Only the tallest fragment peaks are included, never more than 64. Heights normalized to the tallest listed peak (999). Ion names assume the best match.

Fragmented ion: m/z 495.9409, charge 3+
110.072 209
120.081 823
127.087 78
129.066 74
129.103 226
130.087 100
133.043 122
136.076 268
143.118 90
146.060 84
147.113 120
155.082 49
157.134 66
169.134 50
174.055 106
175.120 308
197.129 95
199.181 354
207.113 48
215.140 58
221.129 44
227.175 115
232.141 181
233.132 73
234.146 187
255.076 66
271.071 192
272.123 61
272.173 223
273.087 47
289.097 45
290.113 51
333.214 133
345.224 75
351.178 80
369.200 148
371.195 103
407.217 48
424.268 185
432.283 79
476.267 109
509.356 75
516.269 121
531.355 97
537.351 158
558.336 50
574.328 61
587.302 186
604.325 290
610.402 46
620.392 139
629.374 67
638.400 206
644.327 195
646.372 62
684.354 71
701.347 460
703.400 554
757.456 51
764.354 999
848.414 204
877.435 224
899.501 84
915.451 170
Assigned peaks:
110.072 → immonium H
120.081 → immonium F
175.120 → y1
232.141 → y2
351.178 → y7^2
369.200 → y3
424.268 → b4
509.356 → a5
516.269 → y4
537.351 → b5
587.302 → y5
610.402 → a6
620.392 → b6-H2O
638.400 → b6
644.327 → y6
701.347 → y7
848.414 → y8
Top candidate: RPGLITFGGAFHGR (50%); else RPGIITFGGAFHGR (50%)
Precursor neutral mass: 1484.801 Da

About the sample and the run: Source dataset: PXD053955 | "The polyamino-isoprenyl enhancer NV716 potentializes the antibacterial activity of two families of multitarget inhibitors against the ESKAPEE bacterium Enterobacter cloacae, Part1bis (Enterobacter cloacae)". This one is from Enterobacter cloacae. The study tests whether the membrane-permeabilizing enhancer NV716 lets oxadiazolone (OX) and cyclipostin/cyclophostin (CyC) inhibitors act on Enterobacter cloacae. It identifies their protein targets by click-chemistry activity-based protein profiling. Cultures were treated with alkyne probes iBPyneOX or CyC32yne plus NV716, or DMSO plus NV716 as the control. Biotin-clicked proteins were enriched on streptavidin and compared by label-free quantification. Sample conditions: strain: ATCC 23355; material: cell lysate; extract: streptavidin enrichment of click-labelled proteins. For digestion, trypsin was used. Which instrument? Q Exactive Plus. The software merged each recognised isotope cluster into one peak at charge 1.